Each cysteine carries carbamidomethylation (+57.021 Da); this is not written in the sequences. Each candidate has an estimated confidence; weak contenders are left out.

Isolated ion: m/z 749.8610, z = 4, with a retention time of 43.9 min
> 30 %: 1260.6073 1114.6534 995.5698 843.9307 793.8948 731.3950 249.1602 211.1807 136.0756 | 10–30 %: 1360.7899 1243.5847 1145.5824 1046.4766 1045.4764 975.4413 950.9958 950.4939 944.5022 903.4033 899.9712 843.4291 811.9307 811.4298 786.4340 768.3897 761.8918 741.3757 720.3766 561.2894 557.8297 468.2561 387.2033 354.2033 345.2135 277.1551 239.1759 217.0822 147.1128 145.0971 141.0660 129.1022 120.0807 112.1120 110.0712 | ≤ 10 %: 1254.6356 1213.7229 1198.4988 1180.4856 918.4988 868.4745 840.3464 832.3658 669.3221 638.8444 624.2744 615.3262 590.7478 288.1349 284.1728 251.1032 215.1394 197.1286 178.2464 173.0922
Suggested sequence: YLSEMTDEQTLVM[Oxidation]YSGHPLGLFPSHK
Reliability: 0.99
Chemical formula: C134H202N32O42S2
Theoretical neutral mass: 2995.4096 Da
Precursor error: +1.8 ppm
Share of listed intensity explained: 54%
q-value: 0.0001
Organism: Prevotella intermedia
Ions assigned:
mz,ion
147.1128,y1
284.1728,y2
468.2561,y4
615.3262,y5
995.5698,y9
638.8444,y12++
720.3766,y13++
793.8948,y14++
843.4291,y15++
899.9712,y16++
950.4939,y17++
277.1551,b2
624.2744,b5
840.3464,b7
1198.4988,b10
129.1022,y1-H2O
761.8918,y14-CH4SO++
811.4298,y15-CH4SO++
918.4988,y17-CH4SO++
1180.4856,b10-H2O
249.1602,a2
197.1286,internal TL-H2O
215.1394,internal TL
217.0822,internal SE
251.1032,internal YS
110.0712,imm H
120.0807,imm F
136.0756,imm Y
811.9307,y15-CH4SO++ M+1
843.9307,y15++ M+1
950.9958,y17++ M+1

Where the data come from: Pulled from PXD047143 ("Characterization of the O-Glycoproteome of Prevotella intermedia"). The sample material stems from Prevotella intermedia ATCC 25611 = DSM 20706. Sample details: strain: ATCC 25611. For digestion, trypsin was used. Mass spectrometer: Orbitrap Fusion Lumos.